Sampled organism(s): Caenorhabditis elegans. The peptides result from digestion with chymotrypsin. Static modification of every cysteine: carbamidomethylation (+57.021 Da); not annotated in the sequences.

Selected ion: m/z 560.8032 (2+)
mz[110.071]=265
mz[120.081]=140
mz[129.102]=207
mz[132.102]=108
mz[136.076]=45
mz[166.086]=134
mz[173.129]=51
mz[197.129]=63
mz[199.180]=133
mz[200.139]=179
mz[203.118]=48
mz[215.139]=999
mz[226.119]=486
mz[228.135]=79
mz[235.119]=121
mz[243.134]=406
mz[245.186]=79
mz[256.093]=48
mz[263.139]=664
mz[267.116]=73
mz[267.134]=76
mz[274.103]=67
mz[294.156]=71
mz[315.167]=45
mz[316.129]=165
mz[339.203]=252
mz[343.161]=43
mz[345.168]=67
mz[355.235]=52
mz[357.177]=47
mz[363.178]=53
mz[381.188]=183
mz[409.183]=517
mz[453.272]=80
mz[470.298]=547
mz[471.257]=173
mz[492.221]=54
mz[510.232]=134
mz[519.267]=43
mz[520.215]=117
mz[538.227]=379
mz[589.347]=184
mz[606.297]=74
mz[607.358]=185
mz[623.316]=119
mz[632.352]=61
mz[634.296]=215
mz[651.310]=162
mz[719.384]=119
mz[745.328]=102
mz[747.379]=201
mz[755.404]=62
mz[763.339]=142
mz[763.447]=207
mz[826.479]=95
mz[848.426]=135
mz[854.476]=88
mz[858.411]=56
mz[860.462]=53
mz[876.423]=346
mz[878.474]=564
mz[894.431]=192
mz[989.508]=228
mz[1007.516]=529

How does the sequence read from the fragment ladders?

The precursor ion at m/z 560.8032 carries charge 2+, so its neutral mass is 1119.592 Da.

y series, C-terminal end first, starting from the mass of water plus a proton (19.018):
y1 132.102: +113.084 = L/I
y2 245.186: +113.084 = L/I
y4 470.298: +225.112 = possibly P + Q
y5 607.358: +137.060 = H
y 763.447: +156.089 = possibly R, or G + V
y 878.474: +115.027 = D
y 1007.516: +129.042 = E
Going from the last y ion to the whole peptide (MH+): 113.08 = L/I

Beginning at a proton (1.007), read the b ions from the N-terminus:
b2 243.134: +242.127 = possibly E + L/I, or K + N
b 651.310: +408.176 = an open gap
b 876.423: +225.113 = possibly P + Q
b 989.508: +113.085 = L/I
Taking water and the last b ion from MH+ leaves 113.08 = L/I

These singly charged ions give only part of the sequence: LED(156.089 Da)H(225.113 Da)LL. Any L could be I.

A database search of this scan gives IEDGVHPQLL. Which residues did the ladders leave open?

GV accounts for the 156.089 gap (calc. 156.090).
PQ accounts for the 225.113 gap (calc. 225.111).
Total: 1119.592 Da calculated, 1119.592 Da from the precursor.

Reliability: very high, 99%
Fragment annotation: 110.07 imm(H); 132.10 y1; 215.14 a2; 226.12 internal-PQ; 235.12 internal-HP; 243.13 b2; 245.19 y2; 294.16 internal-GVH; 339.20 internal-PQL; 355.24 y3-H2O; 363.18 internal-HPQ; 409.18 internal-DGVH; 453.27 y4-NH3; 470.30 y4; 607.36 y5; 623.32 a6; 651.31 b6; 763.45 y7; 848.43 a8; 858.41 b8-H2O; 860.46 y8-H2O; 876.42 b8; 878.47 y8; 989.51 b9; 1007.52 y9